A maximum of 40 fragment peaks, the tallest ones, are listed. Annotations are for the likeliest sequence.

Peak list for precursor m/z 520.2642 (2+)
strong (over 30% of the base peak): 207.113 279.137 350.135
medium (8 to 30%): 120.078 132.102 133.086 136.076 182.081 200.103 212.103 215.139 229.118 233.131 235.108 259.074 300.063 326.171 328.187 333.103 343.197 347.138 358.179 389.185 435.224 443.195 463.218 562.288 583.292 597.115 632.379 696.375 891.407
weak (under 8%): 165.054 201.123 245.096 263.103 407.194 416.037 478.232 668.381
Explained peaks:
207.113 a_2
350.135 b_3
279.137 y_2
235.108 b_2
463.218 b_4
229.118 int. DL
347.138 int. AQM[Oxidation]
215.139 y_2-CH4SO
132.102 y_1
328.187 int. DLV
389.185 y_3-H2O
200.103 int. AQ
562.288 b_5
435.224 a_4
478.232 y_4
201.123 int. DL-CO
263.103 int. FD
407.194 y_3
Best candidate: SFDLVAQM[Oxidation]I (prob. 99%)
Calculated mass: 1038.5056 Da | Precursor error: +7.9 ppm | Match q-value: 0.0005 | Organism: Homo sapiens | Observed mass: 1038.514 Da
Looks chimeric with: M[Oxidation]PLPAGLPNL (2+, m/z 519.79): b_2 245.096, y_3 343.197, b_3 358.179, b_6 583.292, b_7 696.375

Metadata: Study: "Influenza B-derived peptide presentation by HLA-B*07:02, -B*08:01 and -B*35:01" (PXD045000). Organism of origin: Homo sapiens. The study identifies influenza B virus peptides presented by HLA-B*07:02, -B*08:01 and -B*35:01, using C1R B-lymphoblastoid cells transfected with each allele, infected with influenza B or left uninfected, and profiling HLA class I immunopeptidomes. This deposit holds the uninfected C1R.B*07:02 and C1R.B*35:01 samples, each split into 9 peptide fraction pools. The sample: strain: C1R.B*35:01; material: B-lymphoblastoid cells; genotype: transfected with HLA-B*35:01; treatment: uninfected; extract: HLA class I peptides immunopurified with W6/32 antibody; fraction: pool 2. The workflow contained no protease digestion step. Recorded on Q Exactive.